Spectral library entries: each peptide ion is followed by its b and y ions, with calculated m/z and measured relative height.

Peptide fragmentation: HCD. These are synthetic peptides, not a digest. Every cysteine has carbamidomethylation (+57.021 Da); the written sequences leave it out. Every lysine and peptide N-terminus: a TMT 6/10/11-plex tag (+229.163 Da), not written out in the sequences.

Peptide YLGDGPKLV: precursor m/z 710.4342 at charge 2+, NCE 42
231.170	13	y2
393.234	100	b1
506.318	29	b2
563.339	14	b3
588.428	4	y3
595.353	22	b7++
651.895	6	b8++
678.366	94	b4
685.481	18	y4
735.387	16	b5
742.502	76	y5
832.440	2	b6
857.529	6	y6
914.551	17	y7
1027.635	13	y8

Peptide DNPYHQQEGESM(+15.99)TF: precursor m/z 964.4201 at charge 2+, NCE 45
166.086	10	y1
267.134	5	y2
345.197	48	b1
459.240	100	b2
556.293	51	b3
556.770	9	b7++
621.291	5	b8++
649.802	3	b9++
719.356	90	b4
856.415	22	b5
984.474	5	b6
1112.532	2	b7

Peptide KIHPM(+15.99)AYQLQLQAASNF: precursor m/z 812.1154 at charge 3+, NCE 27
166.086	5	y1
280.129	15	y2
367.161	10	y3
419.289	7	b3++
438.198	4	y4
509.235	4	y5
541.333	5	b5++
576.852	3	b6++
587.428	2	b1
658.383	10	b7++
700.512	3	b2
722.413	39	b8++
778.955	47	b9++
837.571	13	b3
842.984	100	b10++
899.526	47	b11++
963.555	25	b12++
999.074	15	b13++
1034.593	9	b14++
1078.109	3	b15++

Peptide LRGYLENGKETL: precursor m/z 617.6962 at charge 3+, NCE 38
132.102	36	y1
233.150	33	y2
250.181	14	b2++
278.692	12	b3++
343.254	52	b1
360.224	23	b4++
416.766	16	b5++
481.287	100	b6++
499.355	9	b2
538.309	51	b7++
566.819	6	b8++
719.440	22	b4
745.448	16	b9++
754.917	7	y11++
776.472	52	y5
809.969	19	b10++
890.514	57	y6
961.567	19	b6
1019.557	22	y7
1132.631	13	b8
1352.726	7	y10

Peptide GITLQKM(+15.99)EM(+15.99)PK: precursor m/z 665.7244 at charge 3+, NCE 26
473.328	100	y2
550.366	50	b6++
620.364	50	y3
688.405	100	b8++
761.922	50	b9++

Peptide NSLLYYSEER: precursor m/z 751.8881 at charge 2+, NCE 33
175.119	90	y1
304.162	100	y2
344.213	35	b1
431.245	30	b2
433.204	3	y3
520.236	6	y4
544.329	34	b3
657.413	43	b4
683.299	7	y5
820.477	29	b5
846.363	10	y6
959.447	9	y7
983.540	10	b6
1070.572	6	b7
1072.531	5	y8
1159.563	9	y9
1199.615	7	b8
1328.657	6	b9

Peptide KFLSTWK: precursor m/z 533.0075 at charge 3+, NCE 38
281.681	1	y2++
294.218	59	b1++
332.205	1	y3++
367.752	100	b2++
376.276	76	y1
424.294	88	b3++
467.810	59	b4++
518.334	68	b5++
562.355	55	y2
587.428	16	b1
611.373	11	b6++
663.403	36	y3
734.497	8	b2
750.435	66	y4
847.581	6	b3
863.519	16	y5
934.613	5	b4
1010.587	19	y6
1035.660	5	b5
1221.740	2	b6

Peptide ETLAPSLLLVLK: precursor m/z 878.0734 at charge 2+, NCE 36
359.213	28	b1
376.276	43	y1
460.260	37	b2
489.360	43	y2
573.345	65	b3
588.428	29	y3
644.382	100	b4
701.512	19	y4
741.434	2	b5
814.596	14	y5
828.466	11	b6
927.680	5	y6
941.551	20	b7
1014.712	5	y7
1054.635	23	b8
1111.765	71	y8
1167.719	17	b9
1182.802	20	y9
1266.787	14	b10
1295.886	7	y10
1379.871	7	b11
1396.934	8	y11

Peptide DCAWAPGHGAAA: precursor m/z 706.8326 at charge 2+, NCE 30
161.092	3	y2
289.151	1	y4
345.197	7	b1
426.210	16	y5
483.231	3	y6
505.228	4	b2
562.761	39	b8++
576.265	19	b3
580.284	47	y7
591.272	86	b9++
626.790	80	b10++
651.321	7	y8
662.309	43	b11++
762.344	42	b4
833.381	100	b5
930.434	2	b6
987.456	24	b7
1068.468	1	y11
1124.515	1	b8